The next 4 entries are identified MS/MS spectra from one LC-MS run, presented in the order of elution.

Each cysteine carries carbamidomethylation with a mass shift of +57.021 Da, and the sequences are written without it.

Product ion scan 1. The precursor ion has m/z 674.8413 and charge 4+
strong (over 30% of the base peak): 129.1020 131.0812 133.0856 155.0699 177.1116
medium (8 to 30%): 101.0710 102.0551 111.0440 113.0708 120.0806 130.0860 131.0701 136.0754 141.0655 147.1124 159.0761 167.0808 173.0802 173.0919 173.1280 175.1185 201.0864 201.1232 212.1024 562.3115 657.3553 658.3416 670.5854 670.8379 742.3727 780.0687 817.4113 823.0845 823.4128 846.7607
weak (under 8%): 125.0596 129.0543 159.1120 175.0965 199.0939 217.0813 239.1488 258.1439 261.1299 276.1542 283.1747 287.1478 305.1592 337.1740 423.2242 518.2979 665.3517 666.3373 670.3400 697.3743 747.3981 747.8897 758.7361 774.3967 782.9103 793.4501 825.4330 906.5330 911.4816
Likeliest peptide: GTAELM[+15.9949]QQKEATTEQQLKELFEK, 99%
Fragment ions:
m/z 101.07: Q immonium
m/z 102.06: E immonium
m/z 120.08: F immonium
m/z 129.10: y1-H2O
m/z 130.09: y1-NH3
m/z 131.08: a2
m/z 141.07: b2-H2O
m/z 147.11: y1
m/z 159.08: b2
m/z 212.10: b3-H2O
m/z 258.14: y2-H2O
m/z 276.15: y2
m/z 423.22: y3
m/z 518.30: y4-H2O
m/z 665.35: y5
m/z 670.34: prec-H2O⁴⁺
m/z 670.59: prec-NH3⁴⁺
m/z 670.84: prec-NH3⁴⁺+i
m/z 742.37: y18³⁺
m/z 747.40: y12²⁺
m/z 774.40: y13-NH3²⁺
m/z 780.07: y19³⁺
m/z 782.91: y13²⁺
m/z 793.45: y6
m/z 823.08: y20³⁺
m/z 823.41: y20³⁺+i
m/z 846.76: y21³⁺
m/z 906.53: y7
m/z 911.48: y15²⁺

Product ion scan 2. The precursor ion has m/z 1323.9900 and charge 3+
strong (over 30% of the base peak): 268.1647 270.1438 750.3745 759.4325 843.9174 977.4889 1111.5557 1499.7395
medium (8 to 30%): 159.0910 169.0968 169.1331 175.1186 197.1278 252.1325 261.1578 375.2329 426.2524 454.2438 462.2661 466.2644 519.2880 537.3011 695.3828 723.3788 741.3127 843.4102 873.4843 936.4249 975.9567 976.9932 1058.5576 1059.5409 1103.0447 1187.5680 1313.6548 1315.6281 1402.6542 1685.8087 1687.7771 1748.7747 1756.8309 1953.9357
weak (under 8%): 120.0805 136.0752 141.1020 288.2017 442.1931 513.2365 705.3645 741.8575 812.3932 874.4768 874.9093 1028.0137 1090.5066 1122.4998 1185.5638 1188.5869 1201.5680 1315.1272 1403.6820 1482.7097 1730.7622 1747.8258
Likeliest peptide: LFATEATSDWLNANNVPATPVAWPSQEGQNPSLSSIR with an M+1 precursor, 85%
Fragment ions:
m/z 120.08: F immonium
m/z 141.10: internal PA-CO
m/z 159.09: W immonium
m/z 169.10: internal PA
m/z 169.13: internal VP-CO
m/z 175.12: y1
m/z 197.13: internal VP
m/z 252.13: internal PAT-H2O
m/z 261.16: b2
m/z 268.16: internal VPA
m/z 270.14: internal PAT
m/z 288.20: y2
m/z 375.23: y3
m/z 442.19: internal PSQE
m/z 454.24: internal PVAW
m/z 462.27: y4
m/z 466.26: internal PATPV
m/z 537.30: internal PATPVA
m/z 741.86: y14-NH3²⁺
m/z 750.37: y14²⁺
m/z 759.43: y7
m/z 843.41: y15²⁺
m/z 843.92: y15²⁺+i
m/z 873.48: y8
m/z 936.42: b9
m/z 976.99: y18²⁺
m/z 977.49: y18²⁺+i
m/z 1058.56: y10
m/z 1103.04: y21-NH3²⁺
m/z 1111.56: y21²⁺
m/z 1122.50: b10
m/z 1402.65: b13-H2O
m/z 1482.71: y14-NH3
m/z 1499.74: y14
m/z 1685.81: y15
m/z 1747.83: b16
m/z 1756.83: y16

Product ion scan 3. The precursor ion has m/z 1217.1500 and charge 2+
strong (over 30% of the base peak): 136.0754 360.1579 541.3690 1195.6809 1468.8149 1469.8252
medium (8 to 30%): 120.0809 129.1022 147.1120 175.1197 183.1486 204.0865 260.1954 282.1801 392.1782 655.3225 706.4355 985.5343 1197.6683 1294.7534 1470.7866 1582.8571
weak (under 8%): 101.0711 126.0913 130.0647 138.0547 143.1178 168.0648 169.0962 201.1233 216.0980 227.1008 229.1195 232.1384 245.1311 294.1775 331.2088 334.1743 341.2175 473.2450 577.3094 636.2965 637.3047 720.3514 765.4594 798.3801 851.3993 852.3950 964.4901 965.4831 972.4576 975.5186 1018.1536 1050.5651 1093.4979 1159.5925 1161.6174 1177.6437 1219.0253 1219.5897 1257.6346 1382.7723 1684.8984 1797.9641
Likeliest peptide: MLDLYSQISSVPIGYSHPALLK with an M+1 precursor, 90%
Fragment ions:
m/z 101.07: Q immonium
m/z 129.10: y1-H2O
m/z 136.08: Y immonium
m/z 147.11: y1
m/z 169.10: internal PA
m/z 201.12: internal IS
m/z 216.10: internal SQ
m/z 229.12: internal LD
m/z 245.13: b2
m/z 260.20: y2
m/z 282.18: internal PAL
m/z 334.17: internal IGY
m/z 360.16: b3
m/z 392.18: internal DLY
m/z 473.25: b4
m/z 541.37: y5
m/z 636.30: b5
m/z 637.30: b5+i
m/z 655.32: internal PIGYSH
m/z 765.46: y7
m/z 851.40: b7
m/z 852.40: b7+i
m/z 964.49: b8
m/z 985.53: y9
m/z 1195.68: y11
m/z 1219.59: b11-H2O
m/z 1294.75: y12
m/z 1468.81: y14
m/z 1469.83: y14+i

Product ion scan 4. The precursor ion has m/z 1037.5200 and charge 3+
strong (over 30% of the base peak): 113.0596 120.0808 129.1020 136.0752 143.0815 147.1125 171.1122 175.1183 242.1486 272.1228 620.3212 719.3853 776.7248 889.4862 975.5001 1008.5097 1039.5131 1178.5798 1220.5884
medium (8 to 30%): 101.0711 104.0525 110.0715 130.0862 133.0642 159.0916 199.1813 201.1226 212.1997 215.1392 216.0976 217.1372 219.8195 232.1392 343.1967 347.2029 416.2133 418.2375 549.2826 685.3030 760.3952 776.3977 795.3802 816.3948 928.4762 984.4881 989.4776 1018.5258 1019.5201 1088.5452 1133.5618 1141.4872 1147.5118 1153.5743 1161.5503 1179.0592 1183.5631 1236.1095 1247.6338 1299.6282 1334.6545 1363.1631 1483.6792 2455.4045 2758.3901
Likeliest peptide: AAELGAELGAQAISHLEEVSDEGIVAMATAR with an M+1 precursor, 85% or AAELGAELGAQ[+0.9840]AISHLEEVSDEGIVAMATAR, 5%
Either deamidation, or the instrument picked a heavier isotope.
Fragment ions for the leading candidate:
m/z 101.07: Q immonium
m/z 104.05: M immonium
m/z 110.07: H immonium
m/z 143.08: b2
m/z 175.12: y1
m/z 242.15: internal LGA
m/z 272.12: b3
m/z 347.20: y3
m/z 418.24: y4
m/z 549.28: y5
m/z 620.32: y6
m/z 719.39: y7
m/z 889.49: y9
m/z 1018.53: y10
m/z 1019.52: y10+i
m/z 1133.56: y11
m/z 1220.59: y12
m/z 1334.65: y26²⁺
m/z 1363.16: y27²⁺

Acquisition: Sample source (organism): Homo sapiens. The digestion used trypsin. Fragmentation mode: HCD.